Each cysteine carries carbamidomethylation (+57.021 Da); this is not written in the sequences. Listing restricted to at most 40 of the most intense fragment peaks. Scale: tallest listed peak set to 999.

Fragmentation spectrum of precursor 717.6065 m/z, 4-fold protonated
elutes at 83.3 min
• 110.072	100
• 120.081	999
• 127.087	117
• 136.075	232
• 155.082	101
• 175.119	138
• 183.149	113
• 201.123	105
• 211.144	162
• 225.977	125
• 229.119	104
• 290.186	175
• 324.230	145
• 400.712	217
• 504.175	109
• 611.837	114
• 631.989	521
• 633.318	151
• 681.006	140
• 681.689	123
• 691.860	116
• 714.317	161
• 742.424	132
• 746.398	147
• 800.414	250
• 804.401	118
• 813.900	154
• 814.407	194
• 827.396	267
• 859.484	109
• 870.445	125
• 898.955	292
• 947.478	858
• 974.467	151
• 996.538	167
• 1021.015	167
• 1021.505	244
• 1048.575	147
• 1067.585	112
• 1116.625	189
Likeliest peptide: AMDGEPIIFPGLDESEVAHLLCGLQR
Match confidence: very strong
Mods: only the fixed ones
Formula: C125H199N33O40S2
Precursor error: -0.9 ppm
Bond coverage: 14 of 25
Marked peaks: {"Imm-H": 110.072, "Imm-F": 120.081, "int PG-CO": 127.087, "int PG": 155.082, "y1": 175.119, "int PI-CO": 183.149, "int LD-CO": 201.123, "int PI": 211.144, "int LD": 229.119, "int PII": 324.230, "b5": 504.175, "y17(3+)": 631.989, "y5": 633.318, "y18(3+)": 681.006, "y12(2+)": 691.860, "b7": 714.317, "y6": 746.398, "y14(2+)": 813.900, "y14(2+) M+1": 814.407, "b8": 827.396, "y7": 859.484, "y15(2+)": 870.445, "y16(2+)": 898.955, "y17(2+)": 947.478, "b9": 974.467, "y8": 996.538, "y18(2+)": 1021.015, "y9": 1067.585}

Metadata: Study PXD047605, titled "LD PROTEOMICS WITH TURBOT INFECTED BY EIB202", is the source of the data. Sample source (organism): Scophthalmus maximus. Experimental condition: material: liver lipid droplets; time: 48 hours post-injection; treatment: PBS injection (control). The proteins were cleaved with trypsin. Tandem mass spectra were obtained on Q Exactive HF by means of HCD fragmentation.